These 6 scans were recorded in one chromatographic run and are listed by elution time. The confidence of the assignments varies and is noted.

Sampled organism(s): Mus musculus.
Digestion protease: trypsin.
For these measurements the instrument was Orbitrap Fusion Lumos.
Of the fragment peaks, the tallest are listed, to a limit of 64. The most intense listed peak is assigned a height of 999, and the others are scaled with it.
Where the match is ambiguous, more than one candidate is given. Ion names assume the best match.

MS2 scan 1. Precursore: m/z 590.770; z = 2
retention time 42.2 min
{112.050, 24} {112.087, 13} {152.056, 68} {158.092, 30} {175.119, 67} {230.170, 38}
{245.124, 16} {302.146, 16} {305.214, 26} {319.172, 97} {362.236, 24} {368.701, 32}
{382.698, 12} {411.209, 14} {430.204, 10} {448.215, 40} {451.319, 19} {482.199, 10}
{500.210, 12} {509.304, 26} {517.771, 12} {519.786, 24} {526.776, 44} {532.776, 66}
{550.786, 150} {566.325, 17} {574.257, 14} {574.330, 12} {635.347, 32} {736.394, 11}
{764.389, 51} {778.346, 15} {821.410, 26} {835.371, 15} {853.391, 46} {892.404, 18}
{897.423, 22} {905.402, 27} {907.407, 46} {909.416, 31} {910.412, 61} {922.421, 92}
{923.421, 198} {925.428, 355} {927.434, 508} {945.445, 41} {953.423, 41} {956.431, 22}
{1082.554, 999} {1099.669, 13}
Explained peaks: y1 = 175.119, y3 = 319.172, y4 = 448.215, b1 = 362.236, b2 = 509.304, b3 = 566.325, y1-NH3 = 158.092, y2-NH3 = 245.124, y3-NH3 = 302.146, y4-H2O = 430.204, y6-H3PO4 = 574.257, b4-H3PO4 = 635.347, b5-H3PO4 = 764.389, b6-H3PO4 = 821.410, imm. R-NH3 = 112.087, whole tag = 305.214
Sequence: [+304.2071]-GFGS[+79.9663]EGSR
Certainty: 90%
Monoisotopic mass: 1179.5246 Da | Intensity explained: 14% | Organism: Mus musculus

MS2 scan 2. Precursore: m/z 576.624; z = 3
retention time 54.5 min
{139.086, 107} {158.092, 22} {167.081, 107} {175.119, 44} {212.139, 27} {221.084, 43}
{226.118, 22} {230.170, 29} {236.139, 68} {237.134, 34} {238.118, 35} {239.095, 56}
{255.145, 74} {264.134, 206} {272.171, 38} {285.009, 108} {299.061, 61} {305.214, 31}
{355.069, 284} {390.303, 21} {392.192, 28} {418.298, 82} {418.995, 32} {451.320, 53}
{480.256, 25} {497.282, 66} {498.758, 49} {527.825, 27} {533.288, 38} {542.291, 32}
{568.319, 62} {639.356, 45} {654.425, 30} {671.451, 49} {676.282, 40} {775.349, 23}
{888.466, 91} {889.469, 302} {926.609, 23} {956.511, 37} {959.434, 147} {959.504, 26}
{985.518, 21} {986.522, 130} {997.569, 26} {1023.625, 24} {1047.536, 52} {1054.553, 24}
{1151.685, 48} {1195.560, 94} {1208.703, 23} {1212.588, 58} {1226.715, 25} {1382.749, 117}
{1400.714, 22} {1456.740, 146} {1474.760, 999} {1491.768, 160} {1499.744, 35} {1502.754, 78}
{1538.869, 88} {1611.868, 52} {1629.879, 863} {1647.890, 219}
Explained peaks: y1 = 175.119, b1 = 418.298, b3 = 671.451, b9 = 1226.715, y1-NH3 = 158.092, y6-H3PO4 = 676.282, y7-H3PO4 = 775.349, y9-H3PO4 = 959.434, y11-H3PO4 = 1212.588, b3-NH3 = 654.425, b7-H2O = 1023.625, b8-H2O = 1151.685, b9-H2O = 1208.703, a1 = 390.303, whole tag = 305.214
Sequence: [+304.2071]-IPRPSVSQGC[+57.0215]S[+79.9663]R
Certainty: 50%
Other candidates: [+304.2071]-IPRPSVS[+79.9663]QGC[+57.0215]SR (confidence 40%)
Organism: Mus musculus

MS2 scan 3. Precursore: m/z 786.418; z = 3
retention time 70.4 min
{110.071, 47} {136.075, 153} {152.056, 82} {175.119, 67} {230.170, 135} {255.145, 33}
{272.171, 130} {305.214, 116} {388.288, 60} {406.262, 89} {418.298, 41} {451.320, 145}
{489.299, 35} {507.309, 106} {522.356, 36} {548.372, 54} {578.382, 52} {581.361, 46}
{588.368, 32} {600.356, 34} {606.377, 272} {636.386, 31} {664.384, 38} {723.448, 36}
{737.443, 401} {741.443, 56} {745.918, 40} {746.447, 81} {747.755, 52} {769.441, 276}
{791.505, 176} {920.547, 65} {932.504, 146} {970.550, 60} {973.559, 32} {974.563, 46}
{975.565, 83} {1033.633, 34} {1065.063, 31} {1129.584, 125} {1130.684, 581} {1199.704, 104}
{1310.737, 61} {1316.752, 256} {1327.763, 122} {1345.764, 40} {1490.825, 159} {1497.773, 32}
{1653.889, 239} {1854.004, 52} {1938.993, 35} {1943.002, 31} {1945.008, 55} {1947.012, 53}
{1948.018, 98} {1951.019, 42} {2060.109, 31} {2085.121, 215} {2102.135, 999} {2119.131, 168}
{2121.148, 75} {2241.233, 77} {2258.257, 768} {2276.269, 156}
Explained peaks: y1 = 175.119, y2 = 272.171, y4 = 791.505, y5 = 920.547, y6 = 1033.633, y7 = 1130.684, b1 = 406.262, b2 = 507.309, b3 = 606.377, b4 = 769.441, b5 = 932.504, y2-NH3 = 255.145, y8-H3PO4 = 1199.704, y8-H3PO4++ = 600.356, y9-H3PO4 = 1327.763, y9-H3PO4++ = 664.384, y10-H3PO4 = 1490.825, y10-H3PO4++ = 745.918, y11-H3PO4 = 1653.889, y13-H3PO4 = 1854.004, b2-H2O = 489.299, b3-H2O = 588.368, b7-H3PO4 = 1129.584, a3 = 578.382, a4 = 741.443, imm. Y = 136.075, whole tag = 305.214
Sequence: [+304.2071]-TTVYYQS[+79.9663]PLESK[+304.2071]PR
Certainty: 99%
Monoisotopic mass: 2356.2325 Da | Intensity explained: 42% | Organism: Mus musculus

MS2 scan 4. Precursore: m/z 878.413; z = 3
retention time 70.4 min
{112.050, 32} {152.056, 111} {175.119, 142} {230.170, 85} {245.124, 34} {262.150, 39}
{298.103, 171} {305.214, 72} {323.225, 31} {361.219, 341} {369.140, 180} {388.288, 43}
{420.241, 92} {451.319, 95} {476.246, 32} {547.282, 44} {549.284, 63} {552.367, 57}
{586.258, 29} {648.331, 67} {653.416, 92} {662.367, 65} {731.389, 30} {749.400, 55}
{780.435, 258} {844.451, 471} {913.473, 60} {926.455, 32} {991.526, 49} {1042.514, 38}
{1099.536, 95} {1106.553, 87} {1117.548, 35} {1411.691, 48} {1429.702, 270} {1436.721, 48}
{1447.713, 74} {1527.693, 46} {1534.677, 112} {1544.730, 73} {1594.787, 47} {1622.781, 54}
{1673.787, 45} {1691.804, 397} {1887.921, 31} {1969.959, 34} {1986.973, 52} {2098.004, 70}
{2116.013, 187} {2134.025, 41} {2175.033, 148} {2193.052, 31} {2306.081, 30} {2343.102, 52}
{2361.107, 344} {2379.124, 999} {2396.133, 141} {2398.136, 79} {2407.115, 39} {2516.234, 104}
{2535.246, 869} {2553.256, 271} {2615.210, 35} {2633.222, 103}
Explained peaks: y1 = 175.119, y2 = 262.150, y3 = 361.219, y4 = 476.246, y5 = 547.282, y6 = 648.331, y8 = 844.451, b1 = 420.241, b2 = 549.284, b3 = 662.367, b4 = 749.400, b6 = 991.526, b7 = 1106.553, b10 = 1436.721, b12 = 1622.781, y2-NH3 = 245.124, y9-H3PO4 = 913.473, y10-H3PO4 = 1042.514, y11-H3PO4 = 1099.536, y14-H3PO4 = 1429.702, y15-H3PO4 = 1544.730, y19-H3PO4 = 1986.973, y20-H3PO4 = 2116.013, b4-H2O = 731.389, b13-H3PO4 = 1691.804, b15-H3PO4 = 1887.921, b18-H3PO4 = 2175.033, a12 = 1594.787, parent = 2633.222, whole tag = 305.214
Sequence: [+304.2071]-DELSLEDSSRGES[+79.9663]PVTADVSR
Certainty: 99%
Monoisotopic mass: 2632.2190 Da | Intensity explained: 41% | Organism: Mus musculus

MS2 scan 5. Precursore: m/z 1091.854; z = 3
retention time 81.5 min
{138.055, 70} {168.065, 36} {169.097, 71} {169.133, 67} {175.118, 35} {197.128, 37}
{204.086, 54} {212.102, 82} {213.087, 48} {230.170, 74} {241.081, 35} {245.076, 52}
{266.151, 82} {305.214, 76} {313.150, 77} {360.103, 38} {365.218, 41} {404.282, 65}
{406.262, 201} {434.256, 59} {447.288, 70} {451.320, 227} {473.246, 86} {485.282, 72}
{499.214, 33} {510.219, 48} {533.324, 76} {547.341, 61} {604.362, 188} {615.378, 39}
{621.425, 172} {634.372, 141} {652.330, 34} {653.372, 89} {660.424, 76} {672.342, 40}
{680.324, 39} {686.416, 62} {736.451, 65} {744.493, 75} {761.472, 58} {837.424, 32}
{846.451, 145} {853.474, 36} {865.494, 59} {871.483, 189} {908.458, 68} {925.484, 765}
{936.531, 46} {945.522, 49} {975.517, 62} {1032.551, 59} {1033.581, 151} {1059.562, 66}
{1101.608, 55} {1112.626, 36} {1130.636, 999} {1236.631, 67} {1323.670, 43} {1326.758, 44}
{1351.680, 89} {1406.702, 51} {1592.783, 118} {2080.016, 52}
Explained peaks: y1 = 175.118, y4 = 473.246, y6 = 672.342, y9 = 925.484, y12 = 1236.631, y13 = 1323.670, b1 = 434.256, b2 = 547.341, b3 = 660.424, b4 = 761.472, y9-NH3 = 908.458, y14-CH4SO = 1406.702, y20-CH4SO = 2080.016, b6-H2O = 945.522, b7-H3PO4 = 1032.551, b12-H3PO4 = 1592.783, a1 = 406.262, whole tag = 305.214
Sequence: [+304.2071]-ELLTSDS[+79.9663]PPHNDIM[+15.9949]SPVDPGVAQPNSR
Certainty: 55%
Other candidates: [+304.2071]-ELLTS[+79.9663]DSPPHNDIM[+15.9949]SPVDPGVAQPNSR (confidence 30%)
Organism: Mus musculus

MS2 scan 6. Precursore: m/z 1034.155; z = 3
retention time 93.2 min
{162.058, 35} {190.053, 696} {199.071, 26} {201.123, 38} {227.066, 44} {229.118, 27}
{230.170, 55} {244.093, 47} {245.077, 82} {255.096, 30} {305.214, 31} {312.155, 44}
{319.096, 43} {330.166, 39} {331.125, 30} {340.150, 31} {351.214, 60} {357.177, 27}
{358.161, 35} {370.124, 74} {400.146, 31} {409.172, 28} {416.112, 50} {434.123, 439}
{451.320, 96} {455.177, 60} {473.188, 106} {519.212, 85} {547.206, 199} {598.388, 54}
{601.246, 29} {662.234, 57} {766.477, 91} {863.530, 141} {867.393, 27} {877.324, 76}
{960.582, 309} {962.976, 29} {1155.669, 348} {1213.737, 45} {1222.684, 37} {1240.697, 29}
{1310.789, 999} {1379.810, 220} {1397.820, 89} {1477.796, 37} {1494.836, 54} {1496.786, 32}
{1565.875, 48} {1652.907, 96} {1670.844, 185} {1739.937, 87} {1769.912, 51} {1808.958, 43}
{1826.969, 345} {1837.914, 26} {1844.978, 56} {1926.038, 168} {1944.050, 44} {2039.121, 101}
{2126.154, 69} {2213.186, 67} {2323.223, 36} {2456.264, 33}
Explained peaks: y1 = 451.320, y2 = 598.388, y4 = 766.477, y5 = 863.530, y6 = 960.582, y8 = 1213.737, y9 = 1310.789, y10 = 1477.796, y14 = 1837.914, y15++ = 962.976, b1 = 190.053, b2 = 319.096, b3 = 434.123, b4 = 547.206, b5 = 662.234, b7 = 877.324, y10-H3PO4 = 1379.810, y11-H3PO4 = 1494.836, y12-H3PO4 = 1565.875, y13-H3PO4 = 1652.907, y14-H3PO4 = 1739.937, y15-H3PO4 = 1826.969, y16-H3PO4 = 1926.038, y17-H3PO4 = 2039.121, y18-H3PO4 = 2126.154, y19-H3PO4 = 2213.186, y21-H3PO4 = 2456.264, b2-CH4SO = 255.096, b3-CH4SO = 370.124, b3-H2O = 416.112, a1 = 162.058, a4 = 519.212, internal-SL = 201.123, internal-ED-H2O = 227.066, internal-DI = 229.118, internal-DQ = 244.093, internal-ED = 245.077, internal-DQS = 331.125, internal-EDI-H2O = 340.150, internal-PPR = 351.214, internal-IDQ = 357.177, internal-EDI = 358.161, internal-EDID = 473.188, whole tag = 305.214
Sequence: [+42.0106]-M[+15.9949]EDIDQSSLVSSSADS[+79.9663]PPRPPPAFK[+304.2071]
Certainty: 98%
Monoisotopic mass: 3099.4433 Da | Intensity explained: 81% | Organism: Mus musculus